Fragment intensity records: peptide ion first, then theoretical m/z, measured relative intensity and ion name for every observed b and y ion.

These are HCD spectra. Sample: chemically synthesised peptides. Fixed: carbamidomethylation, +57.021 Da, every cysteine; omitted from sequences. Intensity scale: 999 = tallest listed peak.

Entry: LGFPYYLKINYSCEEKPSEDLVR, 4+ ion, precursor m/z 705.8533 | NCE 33
• 171.113 → 45 "b(2)"
• 175.119 → 191 "y(1)"
• 318.181 → 44 "b(3)"
• 387.271 → 183 "y(3)"
• 408.217 → 83 "y(7)++"
• 472.264 → 90 "y(8)++"
• 502.298 → 155 "y(4)"
• 536.785 → 33 "y(9)++"
• 578.297 → 83 "b(5)"
• 601.307 → 25 "y(10)++"
• 631.341 → 36 "y(5)"
• 656.323 → 65 "y(16)+++"
• 681.322 → 59 "y(11)++"
• 694.018 → 67 "y(17)+++"
• 718.373 → 97 "y(6)"
• 724.838 → 116 "y(12)++"
• 748.372 → 78 "y(18)+++"
• 806.370 → 99 "y(13)++"
• 815.426 → 999 "y(7)"
• 849.742 → 193 "b(21)+++"
• 863.391 → 245 "y(14)++"
• 919.933 → 234 "y(15)++"
• 943.521 → 109 "y(8)"
• 983.981 → 241 "y(16)++"
• 1040.523 → 181 "y(17)++"
• 1072.563 → 56 "y(9)"
• 1122.054 → 56 "y(18)++"
• 1201.606 → 47 "y(10)"

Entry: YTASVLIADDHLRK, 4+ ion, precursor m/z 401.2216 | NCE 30
• 147.113 → 268 "y(1)"
• 265.118 → 200 "b(2)"
• 277.182 → 190 "y(4)++"
• 303.214 → 67 "y(2)"
• 334.696 → 238 "y(5)++"
• 336.155 → 19 "b(3)"
• 392.209 → 220 "y(6)++"
• 416.298 → 147 "y(3)"
• 423.187 → 110 "b(4)"
• 427.728 → 999 "y(7)++"
• 484.270 → 629 "y(8)++"
• 522.256 → 31 "b(5)"
• 540.812 → 83 "y(9)++"
• 553.357 → 243 "y(4)"
• 668.384 → 146 "y(5)"
• 669.380 → 74 "y(12)++"
• 783.411 → 233 "y(6)"
• 854.448 → 281 "y(7)"

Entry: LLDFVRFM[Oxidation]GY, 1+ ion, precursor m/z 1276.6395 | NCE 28
• 489.271 → 37 "b(4)"
• 533.206 → 33 "y(4)"
• 689.308 → 34 "y(5)"
• 744.440 → 210 "b(6)"
• 891.509 → 46 "b(7)"
• 935.444 → 999 "y(7)"
• 1038.544 → 41 "b(8)"
• 1050.471 → 44 "y(8)"
• 1095.566 → 55 "b(9)"

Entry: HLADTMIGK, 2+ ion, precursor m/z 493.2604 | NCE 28
• 147.113 → 999 "y(1)"
• 204.134 → 556 "y(2)"
• 251.150 → 677 "b(2)"
• 317.218 → 251 "y(3)"
• 322.187 → 40 "b(3)"
• 437.214 → 106 "b(4)"
• 538.262 → 181 "b(5)"
• 549.307 → 126 "y(5)"
• 664.333 → 61 "y(6)"
• 669.302 → 366 "b(6)"
• 735.371 → 623 "y(7)"
• 782.387 → 156 "b(7)"
• 848.455 → 293 "y(8)"

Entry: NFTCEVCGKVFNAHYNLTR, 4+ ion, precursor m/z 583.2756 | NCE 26
• 175.119 → 14 "y(1)"
• 262.119 → 105 "b(2)"
• 363.166 → 20 "b(3)"
• 402.212 → 17 "y(6)++"
• 437.730 → 9 "y(7)++"
• 473.921 → 14 "y(12)+++"
• 494.752 → 8 "y(8)++"
• 503.294 → 16 "y(4)"
• 527.265 → 33 "y(13)+++"
• 560.288 → 60 "y(14)+++"
• 568.286 → 30 "y(9)++"
• 603.302 → 95 "y(15)+++"
• 617.820 → 28 "y(10)++"
• 656.645 → 361 "y(16)+++"
• 666.357 → 51 "y(5)"
• 681.867 → 13 "y(11)++"
• 690.328 → 999 "y(17)+++"
• 710.378 → 49 "y(12)++"
• 739.351 → 57 "y(18)+++"
• 790.394 → 88 "y(13)++"
• 803.416 → 23 "y(6)"
• 839.928 → 63 "y(14)++"
• 874.453 → 6 "y(7)"
• 904.449 → 86 "y(15)++"
• 984.464 → 11 "y(16)++"
• 1135.564 → 8 "y(9)"